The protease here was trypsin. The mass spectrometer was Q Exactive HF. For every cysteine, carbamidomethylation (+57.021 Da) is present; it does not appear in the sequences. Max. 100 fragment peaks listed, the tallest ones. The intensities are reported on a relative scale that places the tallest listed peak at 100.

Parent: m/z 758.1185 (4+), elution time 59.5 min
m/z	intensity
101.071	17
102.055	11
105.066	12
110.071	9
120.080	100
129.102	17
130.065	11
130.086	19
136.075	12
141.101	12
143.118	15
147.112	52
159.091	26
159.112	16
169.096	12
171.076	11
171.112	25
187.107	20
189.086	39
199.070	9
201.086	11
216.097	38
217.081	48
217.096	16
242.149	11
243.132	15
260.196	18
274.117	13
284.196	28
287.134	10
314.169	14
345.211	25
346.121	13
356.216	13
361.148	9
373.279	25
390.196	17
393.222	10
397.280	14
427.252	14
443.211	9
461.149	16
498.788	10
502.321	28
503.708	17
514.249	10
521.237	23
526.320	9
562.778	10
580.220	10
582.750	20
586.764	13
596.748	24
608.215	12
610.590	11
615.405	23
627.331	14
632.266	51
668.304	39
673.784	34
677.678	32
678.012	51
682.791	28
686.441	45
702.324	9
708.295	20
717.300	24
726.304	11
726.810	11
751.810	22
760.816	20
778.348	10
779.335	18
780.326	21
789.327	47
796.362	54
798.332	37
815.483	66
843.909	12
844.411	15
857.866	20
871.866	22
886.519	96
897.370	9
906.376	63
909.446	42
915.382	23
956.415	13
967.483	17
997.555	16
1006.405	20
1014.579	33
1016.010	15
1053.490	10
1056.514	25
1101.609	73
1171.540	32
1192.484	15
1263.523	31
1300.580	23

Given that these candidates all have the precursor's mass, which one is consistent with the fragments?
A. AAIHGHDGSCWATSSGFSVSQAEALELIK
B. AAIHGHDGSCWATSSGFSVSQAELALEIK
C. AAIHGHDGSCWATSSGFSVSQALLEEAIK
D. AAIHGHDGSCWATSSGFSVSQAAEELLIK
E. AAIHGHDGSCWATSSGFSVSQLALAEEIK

A, peptide AAIHGHDGSCWATSSGFSVSQAEALELIK. Series b and y, matched ions: 24 for A, 22 for B, 20 for C, 22 for D and 19 for E.

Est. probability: 0.99
Identified fragments:
- 147.11: y1
- 260.20: y2
- 373.28: y3
- 502.32: y4
- 615.41: y5
- 686.44: y6
- 815.48: y7
- 886.52: y8
- 1014.58: y9
- 1101.61: y10
- 393.22: b4
- 702.32: b7
- 1006.41: b10
- 503.71: b10++
- 1192.48: b11
- 596.75: b11++
- 1263.52: b12
- 632.27: b12++
- 682.79: b13++
- 726.30: b14++
- 798.33: b16++
- 871.87: b17++
- 915.38: b18++
- 610.59: b18+++
- 129.10: y1-H2O
- 130.09: y1-NH3
- 997.56: y9-NH3
- 498.79: y9-H2O++
- 673.78: b13-H2O++
- 717.30: b14-H2O++
- 760.82: b15-H2O++
- 789.33: b16-H2O++
- 906.38: b18-H2O++
- 159.11: SV-CO internal
- 169.10: SV-H2O internal
- 171.08: TS-H2O internal
- 187.11: SV internal
- 189.09: TS internal
- 201.09: AE internal
- 216.10: SQ internal
- 243.13: LE internal
- 287.13: SQA internal
- 314.17: EAL internal
- 356.22: LEL internal
- 427.25: ALEL internal
- 443.21: EALE internal
- 101.07: Q immonium
- 102.06: E immonium
- 110.07: H immonium
- 120.08: F immonium
- 159.09: W immonium
- 726.81: b14++ isotope
Apparently also in the isolation window: SEEDFIQFMNEK, charge 2, m/z 758.83; its peaks: b2 217.08, b3 346.12, y3 390.20, b4 461.15, y4 521.24, b5 608.22, y5 668.30, y6 796.36, y7 909.45, y8 1056.51, y9 1171.54, y10 1300.58